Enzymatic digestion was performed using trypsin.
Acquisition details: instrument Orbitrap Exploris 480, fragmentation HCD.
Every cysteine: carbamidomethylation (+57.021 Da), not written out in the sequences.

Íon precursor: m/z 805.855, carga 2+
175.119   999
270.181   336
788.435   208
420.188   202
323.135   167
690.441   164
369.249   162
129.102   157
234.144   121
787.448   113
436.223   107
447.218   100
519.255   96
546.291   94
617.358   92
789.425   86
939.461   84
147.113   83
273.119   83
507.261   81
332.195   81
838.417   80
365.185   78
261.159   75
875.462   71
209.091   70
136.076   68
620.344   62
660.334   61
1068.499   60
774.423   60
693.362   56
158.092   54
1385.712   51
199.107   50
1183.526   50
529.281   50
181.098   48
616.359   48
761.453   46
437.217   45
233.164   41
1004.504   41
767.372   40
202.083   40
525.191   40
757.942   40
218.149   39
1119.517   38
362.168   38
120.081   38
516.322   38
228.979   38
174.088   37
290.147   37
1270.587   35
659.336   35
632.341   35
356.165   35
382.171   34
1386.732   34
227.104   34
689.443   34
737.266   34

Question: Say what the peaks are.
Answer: y(1)-H2O+ 129.102 | y(1)+ 147.113 | a(2)+ 199.107 | b(2)-H2O+ 209.091 | b(2)+ 227.104 | y(2)+ 234.144 | b(3)-H2O+ 323.135 | y(3)+ 365.185 | y(4)+ 436.223 | y(5)+ 507.261 | b(5)-H2O+ 525.191 | y(6)+ 620.344 | y(7)+ 767.372 | y(8)-CH4SO+ 774.423 | y(8)+ 838.417 | y(9)-CH4SO+ 875.462 | y(9)+ 939.461 | y(10)-CH4SO+ 1004.504 | y(10)+ 1068.499 | y(11)+ 1183.526

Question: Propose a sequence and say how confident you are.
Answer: EPNSDETAM[+15.9949]LAAMSK - 0.99

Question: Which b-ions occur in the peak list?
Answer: b2.

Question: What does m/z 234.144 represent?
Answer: The peak at m/z 234.144 is the ion y(2)+, which here means the last 2 residues (SK), charge 1+.

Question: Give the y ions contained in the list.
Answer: y1, y2, y3, y4, y5, y6, y7, y8, y9, y10 and y11.

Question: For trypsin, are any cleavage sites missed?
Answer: Count: 0.